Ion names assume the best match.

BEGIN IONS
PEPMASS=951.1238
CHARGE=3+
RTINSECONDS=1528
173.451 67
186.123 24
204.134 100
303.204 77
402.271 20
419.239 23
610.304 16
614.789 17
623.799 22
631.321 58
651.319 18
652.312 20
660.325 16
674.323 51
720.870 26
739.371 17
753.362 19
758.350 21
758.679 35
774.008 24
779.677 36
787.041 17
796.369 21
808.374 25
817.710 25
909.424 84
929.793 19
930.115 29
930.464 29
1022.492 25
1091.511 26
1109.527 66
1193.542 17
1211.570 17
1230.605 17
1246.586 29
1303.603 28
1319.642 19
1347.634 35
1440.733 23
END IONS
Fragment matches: 204.134 = y_2, 303.204 = y_3, 1109.527 = b_9, 631.321 = b_5, 674.323 = b_11²⁺, 1347.634 = b_11, 1246.586 = b_10, 1091.511 = b_9-H2O, 1022.492 = b_8, 186.123 = y_2-H2O, 1440.733 = y_13-CH4SO, 419.239 = b_3, 623.799 = b_10²⁺, 796.369 = b_13²⁺, 402.271 = y_4, 1319.642 = a_11, 929.793 = p-CH4SO³⁺, 614.789 = b_10-H2O²⁺
Proposed peptide: VYRPDYDISHTPM(+15.99)FHQM(+15.99)EGLVVGK
Certainty: 0.90
Next best: -
Elemental formula: C127H191N33O38S2
Precursor mass error: +0.9 ppm
Share of listed intensity explained: 52%
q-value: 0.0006
Protein match: Phenylalanine--tRNA ligase alpha subunit (pheS, Q8RHB4)
Protein positions: 194-217
Observed mass: 2850.350 Da
Stretches of unproven order: V1-R3, P4-D5, Y6-I8, P12-M13, F14-L20, G23-K24

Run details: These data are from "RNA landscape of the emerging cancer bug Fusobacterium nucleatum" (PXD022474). The sample material stems from Fusobacterium nucleatum subsp. nucleatum ATCC 23726. The digestion used trypsin. Mass spectrometer: Orbitrap Fusion. Fragmentation method: HCD.